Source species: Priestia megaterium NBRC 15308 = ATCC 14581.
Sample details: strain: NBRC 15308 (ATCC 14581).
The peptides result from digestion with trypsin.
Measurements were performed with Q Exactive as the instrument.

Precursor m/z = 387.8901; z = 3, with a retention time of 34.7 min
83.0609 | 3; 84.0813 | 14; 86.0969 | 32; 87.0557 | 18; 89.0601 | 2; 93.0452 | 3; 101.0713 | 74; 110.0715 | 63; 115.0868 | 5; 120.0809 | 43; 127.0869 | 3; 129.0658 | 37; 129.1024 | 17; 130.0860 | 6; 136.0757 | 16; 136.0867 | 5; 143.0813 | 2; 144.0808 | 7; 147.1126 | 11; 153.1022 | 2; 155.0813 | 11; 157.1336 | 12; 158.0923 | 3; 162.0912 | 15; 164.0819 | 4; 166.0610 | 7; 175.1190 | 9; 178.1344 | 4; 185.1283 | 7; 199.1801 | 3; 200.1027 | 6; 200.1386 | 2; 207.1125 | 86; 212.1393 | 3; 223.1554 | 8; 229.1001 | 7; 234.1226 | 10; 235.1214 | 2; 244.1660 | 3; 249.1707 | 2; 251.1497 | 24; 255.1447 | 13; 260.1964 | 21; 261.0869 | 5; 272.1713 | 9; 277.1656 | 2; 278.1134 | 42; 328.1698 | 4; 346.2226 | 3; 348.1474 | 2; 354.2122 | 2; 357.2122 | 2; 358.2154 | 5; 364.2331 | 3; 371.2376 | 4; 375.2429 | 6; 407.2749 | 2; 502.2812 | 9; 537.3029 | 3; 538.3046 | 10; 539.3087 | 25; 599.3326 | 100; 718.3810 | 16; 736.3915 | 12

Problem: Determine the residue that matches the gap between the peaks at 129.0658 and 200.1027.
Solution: Gap 71.0369: alanine (A), residue mass 71.0371.

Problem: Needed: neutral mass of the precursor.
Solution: 1160.648 Da, which is the difference m/z − 1.00728 multiplied by 3.

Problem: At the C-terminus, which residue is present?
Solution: Residue: arginine (R).

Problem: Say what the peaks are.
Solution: 175.1190 [y1], 272.1713 [y2], 371.2376 [y3], 502.2812 [y4], 599.3326 [y5], 736.3915 [y6], 129.0658 [b2], 200.1027 [b3], 158.0923 [y1-NH3], 255.1447 [y2-NH3], 354.2122 [y3-NH3], 101.0713 [a2], 115.0868 [int. AA-CO], 143.0813 [int. AA], 157.1336 [int. AL-CO], 185.1283 [int. AL], 223.1554 [int. LH-CO], 229.1001 [int. PM], 251.1497 [int. LH], 328.1698 [int. PMV], 364.2331 [int. LLH], 86.0969 [imm. L/I], 110.0715 [imm. H]

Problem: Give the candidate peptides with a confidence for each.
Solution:
  GAALLHPMVPR | 0.99

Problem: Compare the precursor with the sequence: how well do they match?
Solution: Error -0.3 ppm vs. calculated m/z 387.8902.